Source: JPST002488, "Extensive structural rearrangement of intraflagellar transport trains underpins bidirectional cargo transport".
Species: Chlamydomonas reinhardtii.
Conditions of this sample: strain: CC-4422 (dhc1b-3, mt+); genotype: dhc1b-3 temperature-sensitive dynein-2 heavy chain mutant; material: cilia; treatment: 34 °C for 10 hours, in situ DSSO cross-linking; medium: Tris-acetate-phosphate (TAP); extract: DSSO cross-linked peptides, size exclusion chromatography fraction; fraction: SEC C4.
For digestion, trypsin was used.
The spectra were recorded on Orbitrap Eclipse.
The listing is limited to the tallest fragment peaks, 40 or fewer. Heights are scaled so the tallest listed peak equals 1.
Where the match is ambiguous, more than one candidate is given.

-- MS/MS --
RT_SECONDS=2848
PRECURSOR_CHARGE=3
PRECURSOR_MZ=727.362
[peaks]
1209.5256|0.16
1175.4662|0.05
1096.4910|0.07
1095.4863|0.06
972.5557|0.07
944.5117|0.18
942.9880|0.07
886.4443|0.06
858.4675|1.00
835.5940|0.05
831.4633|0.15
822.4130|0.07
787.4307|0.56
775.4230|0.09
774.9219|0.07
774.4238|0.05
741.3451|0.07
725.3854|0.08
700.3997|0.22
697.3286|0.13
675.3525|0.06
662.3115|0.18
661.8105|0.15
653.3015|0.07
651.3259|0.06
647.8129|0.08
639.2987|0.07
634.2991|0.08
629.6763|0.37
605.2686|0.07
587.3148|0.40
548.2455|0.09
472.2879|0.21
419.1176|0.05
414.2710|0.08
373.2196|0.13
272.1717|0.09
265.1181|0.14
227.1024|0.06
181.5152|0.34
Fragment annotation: {"y2 +PR": 272.1717, "y3 +T": 373.2196, "y4 +V": 472.2879, "y5 +D": 587.3148, "y6 +I": 700.3997, "y7 +S": 787.4307, "y8 +A": 858.4675, "b5": 651.3259, "b10": 1095.4863, "b10 2+": 548.2455, "b11 +N": 1209.5256, "b11 2+": 605.2686, "b12 2+ +I": 661.8105, "b13 2+ +A": 697.3286, "b5-NH3": 634.2991, "b12-NH3 2+": 653.3015, "b12 2+ M+1": 662.3115, "b10 M+1": 1096.4910}
Sequences that fit:
1. KNNFFGGSQDNIASIDVTPR | 99%
Chemical formula: C94H146N28O32
Calculated mass: 2179.0658 Da
Matched intensity: 62%
Backbone bonds with an ion: 10 of 19
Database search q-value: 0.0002
Source protein: Tubby C-terminal domain-containing protein (CHLRE_16g667450v5, A8ISI1)
Position in protein: 61-80
Taxon: Chlamydomonas reinhardtii
Residues the ladder does not order: K1-F5, G6-D10, P19-R20